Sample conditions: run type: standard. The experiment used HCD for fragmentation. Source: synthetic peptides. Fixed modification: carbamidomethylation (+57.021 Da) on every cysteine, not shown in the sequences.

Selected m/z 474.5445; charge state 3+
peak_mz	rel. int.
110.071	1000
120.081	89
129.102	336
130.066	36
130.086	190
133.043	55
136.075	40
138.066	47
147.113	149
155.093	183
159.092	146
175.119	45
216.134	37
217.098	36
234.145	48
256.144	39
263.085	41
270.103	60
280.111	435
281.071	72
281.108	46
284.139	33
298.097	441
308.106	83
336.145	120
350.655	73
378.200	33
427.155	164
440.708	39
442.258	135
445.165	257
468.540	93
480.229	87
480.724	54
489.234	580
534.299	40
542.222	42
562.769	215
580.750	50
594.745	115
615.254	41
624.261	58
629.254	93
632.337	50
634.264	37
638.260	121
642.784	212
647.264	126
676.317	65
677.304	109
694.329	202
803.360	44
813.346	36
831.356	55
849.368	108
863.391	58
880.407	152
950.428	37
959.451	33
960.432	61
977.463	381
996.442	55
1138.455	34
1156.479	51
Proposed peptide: HCFPWCRGSSK
Posterior probability: 0.99
Lower-ranked matches: none
Modified residues: only the fixed ones
Monoisotopic mass: 1420.6129 Da
Precursor mass error: -0.8 ppm
Bonds covered: 9 of 10
Residues the ladder does not order: G8-S9
Interpreted peaks:
147.113 y1 +K
234.145 y2 +S
378.200 y4 +GS
534.299 y5 +R
694.329 y6 +C
880.407 y7 +W
440.708 y7²⁺
977.463 y8 +P
489.234 y8²⁺
562.769 y9²⁺ +F
642.784 y10²⁺ +C
298.097 b2 +HC
445.165 b3 +F
542.222 b4 +P
594.745 b9²⁺
638.260 b10²⁺ +S
129.102 y1-H2O
130.086 y1-NH3
216.134 y2-H2O
676.317 y6-H2O
677.304 y6-NH3
863.391 y7-NH3
959.451 y8-H2O
960.432 y8-NH3
480.229 y8-H2O²⁺
480.724 y8-NH3²⁺
634.264 y10-NH3²⁺
427.155 b3-H2O
629.254 b10-H2O²⁺
270.103 a2
468.540 p-H2O³⁺
256.144 int PW-CO
280.111 int CF-CO
284.139 int PW
308.106 int CF
110.071 H immonium
120.081 F immonium
133.043 C(cam) immonium
159.092 W immonium